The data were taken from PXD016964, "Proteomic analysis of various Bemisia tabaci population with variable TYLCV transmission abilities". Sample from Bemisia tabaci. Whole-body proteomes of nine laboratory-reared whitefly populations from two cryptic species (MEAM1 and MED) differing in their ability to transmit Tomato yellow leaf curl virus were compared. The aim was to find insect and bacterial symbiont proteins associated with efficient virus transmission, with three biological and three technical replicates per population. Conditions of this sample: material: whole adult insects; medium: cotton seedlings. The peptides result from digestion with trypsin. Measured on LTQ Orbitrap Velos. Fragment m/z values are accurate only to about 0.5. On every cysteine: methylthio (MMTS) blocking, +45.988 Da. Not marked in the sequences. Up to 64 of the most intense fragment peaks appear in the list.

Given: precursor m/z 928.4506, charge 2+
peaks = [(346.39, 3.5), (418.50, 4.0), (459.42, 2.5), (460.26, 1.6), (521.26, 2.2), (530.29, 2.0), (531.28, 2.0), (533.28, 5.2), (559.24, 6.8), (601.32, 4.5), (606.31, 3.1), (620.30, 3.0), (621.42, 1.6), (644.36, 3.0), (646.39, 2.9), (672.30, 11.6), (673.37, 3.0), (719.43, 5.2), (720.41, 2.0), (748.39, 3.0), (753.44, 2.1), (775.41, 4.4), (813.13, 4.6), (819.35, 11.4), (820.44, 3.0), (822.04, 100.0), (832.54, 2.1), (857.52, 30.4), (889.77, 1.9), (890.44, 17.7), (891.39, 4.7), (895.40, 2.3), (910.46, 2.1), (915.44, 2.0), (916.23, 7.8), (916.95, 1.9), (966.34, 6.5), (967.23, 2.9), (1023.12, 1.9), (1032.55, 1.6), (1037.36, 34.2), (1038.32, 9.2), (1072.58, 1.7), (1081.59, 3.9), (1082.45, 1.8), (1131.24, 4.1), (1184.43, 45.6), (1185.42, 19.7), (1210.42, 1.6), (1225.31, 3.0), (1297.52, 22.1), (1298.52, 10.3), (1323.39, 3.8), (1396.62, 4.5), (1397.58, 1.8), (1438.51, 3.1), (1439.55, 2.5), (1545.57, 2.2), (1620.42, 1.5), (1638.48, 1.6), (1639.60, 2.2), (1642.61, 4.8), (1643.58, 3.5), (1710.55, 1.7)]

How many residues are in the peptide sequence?
The peptide has 17 residues.

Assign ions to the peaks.
y5 533.28; y6 +L 646.39; y7 +E 775.41; y8 +D 890.44; y9 +F 1037.36; y10 +F 1184.43; y11 +L 1297.52; y12 +V 1396.62; y13 +C 1545.57; y14 +P 1642.61; y14 2+ 822.04; y15 2+ +A 857.52; b6 559.24; b7 +L 672.30; b8 +F 819.35; b9 +F 966.34; b10 +D 1081.59; b11 +E 1210.42; b12 +L 1323.39; b13 +D 1438.51; a7 644.36; b7 isotope 673.37; b8 isotope 820.44; y8 isotope 891.39; b9 isotope 967.23; y9 isotope 1038.32; b10 isotope 1082.45; y10 isotope 1185.42; y11 isotope 1298.52; y12 isotope 1397.58; b13 isotope 1439.55; y14 isotope 1643.58

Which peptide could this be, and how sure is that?
AAAPCVLFFDELDSIAK
Match confidence: almost certain
Not ruled out: -

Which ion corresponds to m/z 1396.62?
What appears at m/z 1396.62 is y12, namely the last 12 residues (VLFFDELDSIAK), charge 1+.

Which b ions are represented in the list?
b6, b7, b8, b9, b10, b11, b12 and b13.

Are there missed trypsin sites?
No site was missed.

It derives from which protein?
vesicle-fusing ATPase (BEMITA_LOCUS9787, A0A9P0G2J7), residues 566 to 582 (other genes whose proteins hold it: 2).